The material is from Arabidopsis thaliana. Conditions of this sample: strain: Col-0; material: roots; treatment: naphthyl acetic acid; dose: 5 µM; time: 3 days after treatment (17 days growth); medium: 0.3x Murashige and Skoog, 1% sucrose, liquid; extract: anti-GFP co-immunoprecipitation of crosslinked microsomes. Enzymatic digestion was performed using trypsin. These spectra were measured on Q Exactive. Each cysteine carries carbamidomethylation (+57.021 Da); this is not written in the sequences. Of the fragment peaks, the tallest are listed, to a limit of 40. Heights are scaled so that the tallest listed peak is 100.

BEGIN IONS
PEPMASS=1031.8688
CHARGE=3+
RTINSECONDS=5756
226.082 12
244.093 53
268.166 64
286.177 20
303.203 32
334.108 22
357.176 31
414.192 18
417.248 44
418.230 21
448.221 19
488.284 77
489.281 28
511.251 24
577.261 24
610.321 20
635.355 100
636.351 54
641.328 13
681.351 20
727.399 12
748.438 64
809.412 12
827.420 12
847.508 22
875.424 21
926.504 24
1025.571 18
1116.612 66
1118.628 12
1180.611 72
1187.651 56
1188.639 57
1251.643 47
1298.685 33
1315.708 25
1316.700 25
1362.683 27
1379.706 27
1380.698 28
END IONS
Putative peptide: VVSVGDGIAQVYGLNEIQAGEM[Oxidation]VLFANGVK
Confidence: highly likely
Modifications: oxidation on M22 | Elemental formula: C137H221N35O44S | Error: -0.2 ppm | Backbone bonds with an ion: 14 of 29 | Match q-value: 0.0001 | Observed mass: 3092.585 Da | Order not fixed by the main ion series: V1-S3, V4-I8, A9-Q10, G13-I17, G20-M22, G28-K30
Peak annotations:
- 635.355: y6
- 488.284: y5
- 1180.611: y11
- 1116.612: y11-CH4SO
- 748.438: y7
- 268.166: b3-H2O
- 1188.639: b12
- 1187.651: y12-CH4SO
- 244.093: int(NE)
- 1251.643: y12
- 417.248: y4
- 303.203: y3
- 357.176: int(LNE)
- 1380.698: y13 isotope
- 1379.706: y13
- 1362.683: y13-NH3
- 1315.708: y13-CH4SO
- 1316.700: y13-CH4SO isotope
- 926.504: b10
- 847.508: y8
- 334.108: int(GEM[Oxidation])
- 286.177: b3
- 681.351: y13-H2O(2+)
- 448.221: int(QVYG)
- 1025.571: b11
- 226.082: int(NE-H2O)
- 727.399: b8